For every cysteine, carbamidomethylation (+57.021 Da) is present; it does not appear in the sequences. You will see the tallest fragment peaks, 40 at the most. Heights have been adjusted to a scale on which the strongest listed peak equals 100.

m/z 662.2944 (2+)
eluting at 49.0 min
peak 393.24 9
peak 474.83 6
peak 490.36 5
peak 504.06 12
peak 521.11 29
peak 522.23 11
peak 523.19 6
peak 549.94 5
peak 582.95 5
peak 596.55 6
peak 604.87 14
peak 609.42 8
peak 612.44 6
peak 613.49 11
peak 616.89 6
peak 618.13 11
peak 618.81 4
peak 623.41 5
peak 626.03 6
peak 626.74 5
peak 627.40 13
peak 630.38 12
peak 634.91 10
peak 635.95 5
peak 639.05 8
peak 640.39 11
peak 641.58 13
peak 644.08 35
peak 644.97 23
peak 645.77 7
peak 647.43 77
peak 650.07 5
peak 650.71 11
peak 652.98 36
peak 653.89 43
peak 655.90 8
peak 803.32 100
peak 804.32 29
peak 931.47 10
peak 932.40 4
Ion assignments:
803.32  y7+
652.98  precursor-H2O++
521.11  b4+
804.32  y7+ 13C
604.87  y10++
504.06  b4-NH3+
522.23  b4+ 13C
618.13  b5+
931.47  y8+
393.24  b3+ or y7-H2O++
490.36  y4+
932.40  y8+ 13C
Suggested sequence: N[+0.9840]YNQPSEVTDR
Certainty: probable
Formula: C54H82N16O23; Calculated monoisotopic mass: 1322.5739 Da; Matched intensity: 43%; Backbone bonds with an ion: 5 of 10; Protein: CaM kinase-like vesicle-associated protein (Camkv, Q3UHL1); Species: Mus musculus

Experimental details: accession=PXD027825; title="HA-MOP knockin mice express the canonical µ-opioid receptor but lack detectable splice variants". Sample organism: Mus musculus. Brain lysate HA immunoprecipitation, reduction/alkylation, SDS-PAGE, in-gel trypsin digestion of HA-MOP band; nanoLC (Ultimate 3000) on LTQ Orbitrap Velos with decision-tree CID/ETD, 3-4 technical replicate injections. Conditions of this sample: material: brain HA immunoprecipitate, HA-MOP gel band; genotype: HA-MOP knock-in (HA-tagged Oprm1); treatment: etonitazene; dose: 30 µg/kg i.p; time: 30 min; extract: anti-HA immunoprecipitation, in-gel tryptic digest. Digest: trypsin. Tandem mass spectra were obtained on LTQ Orbitrap Velos by means of CID fragmentation. MS2 resolution: low (0.5 m/z tolerance).